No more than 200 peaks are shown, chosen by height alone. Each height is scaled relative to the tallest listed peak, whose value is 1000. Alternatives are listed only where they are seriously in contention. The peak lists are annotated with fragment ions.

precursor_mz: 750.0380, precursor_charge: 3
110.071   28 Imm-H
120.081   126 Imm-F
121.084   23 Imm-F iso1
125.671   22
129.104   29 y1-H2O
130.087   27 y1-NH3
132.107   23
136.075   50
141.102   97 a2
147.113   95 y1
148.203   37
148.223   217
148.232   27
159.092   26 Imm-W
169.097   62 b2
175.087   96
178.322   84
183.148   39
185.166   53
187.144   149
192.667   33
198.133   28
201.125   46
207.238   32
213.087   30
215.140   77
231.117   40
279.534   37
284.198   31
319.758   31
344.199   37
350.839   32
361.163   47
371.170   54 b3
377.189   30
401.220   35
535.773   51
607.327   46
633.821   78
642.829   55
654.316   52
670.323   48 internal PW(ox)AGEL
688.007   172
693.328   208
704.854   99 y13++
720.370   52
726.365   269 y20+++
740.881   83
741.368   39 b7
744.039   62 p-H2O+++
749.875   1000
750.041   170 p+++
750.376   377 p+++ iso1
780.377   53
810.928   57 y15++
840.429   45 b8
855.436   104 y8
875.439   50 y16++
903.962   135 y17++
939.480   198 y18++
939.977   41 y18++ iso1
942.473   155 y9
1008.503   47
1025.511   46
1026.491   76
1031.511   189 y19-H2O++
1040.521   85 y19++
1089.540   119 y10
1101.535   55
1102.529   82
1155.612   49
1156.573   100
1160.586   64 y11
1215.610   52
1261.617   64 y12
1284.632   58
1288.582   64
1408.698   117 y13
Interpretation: APW(ox)AGELVFTAFSGSHQDAIK
Conf.: fairly high, 90%
Alternative assignments: none close
Mods: oxidation on W3 | Formula: C103H150N26O31 | Monoisotopic mass: 2247.0960 Da | Precursor error: -1.7 ppm | Bonds covered: 14 of 20 | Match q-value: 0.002 | Order not fixed by the main ion series: G14-I20

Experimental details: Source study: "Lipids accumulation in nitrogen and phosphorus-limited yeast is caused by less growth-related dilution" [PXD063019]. Species in the dataset: Yarrowia lipolytica and Rhodotorula toruloides. Sample details: strain: IFO0880; material: cells; method: label-free data-dependent acquisition, Orbitrap Fusion Lumos. Cleaved with trypsin. How were the ions fragmented? By HCD.